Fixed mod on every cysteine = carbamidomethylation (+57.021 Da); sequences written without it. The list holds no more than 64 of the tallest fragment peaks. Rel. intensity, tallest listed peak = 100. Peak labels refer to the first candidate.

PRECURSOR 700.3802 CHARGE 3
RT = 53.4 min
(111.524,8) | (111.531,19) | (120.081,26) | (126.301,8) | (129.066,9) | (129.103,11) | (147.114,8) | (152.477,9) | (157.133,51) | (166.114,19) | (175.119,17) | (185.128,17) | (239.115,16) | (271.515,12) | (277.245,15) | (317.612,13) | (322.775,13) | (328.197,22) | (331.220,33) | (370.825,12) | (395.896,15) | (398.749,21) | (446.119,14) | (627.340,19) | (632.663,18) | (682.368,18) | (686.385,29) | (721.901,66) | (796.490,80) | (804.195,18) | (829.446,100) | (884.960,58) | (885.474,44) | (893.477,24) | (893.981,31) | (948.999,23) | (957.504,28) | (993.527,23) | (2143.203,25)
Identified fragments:
m/z 157.133: a2
m/z 166.114: y2 2+
m/z 175.119: y1
m/z 185.128: b2
m/z 331.220: y2
m/z 686.385: y11 2+
m/z 721.901: y12 2+
m/z 829.446: y14 2+
m/z 884.960: y15-NH3 2+
m/z 893.477: y15 2+
m/z 893.981: y15 2+ isotope
m/z 948.999: y16-NH3 2+
m/z 957.504: y16 2+
Call: LAQQSQALQELISELDRR as its M+1 isotope
Est. probability: 90%
Modified residues: none | Formula: C88H152N28O31 | Calculated mass: 2097.1178 Da | Share of listed intensity explained: 50% | Organism: Homo sapiens | Neutral mass: 2098.119 Da (M+1 peak) | Residues the ladder does not order: L1-A2, S5-Q6, L8-D16

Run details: The sample comes from Homo sapiens. Proteins were subjected to digestion with trypsin. The data were collected using HCD fragmentation.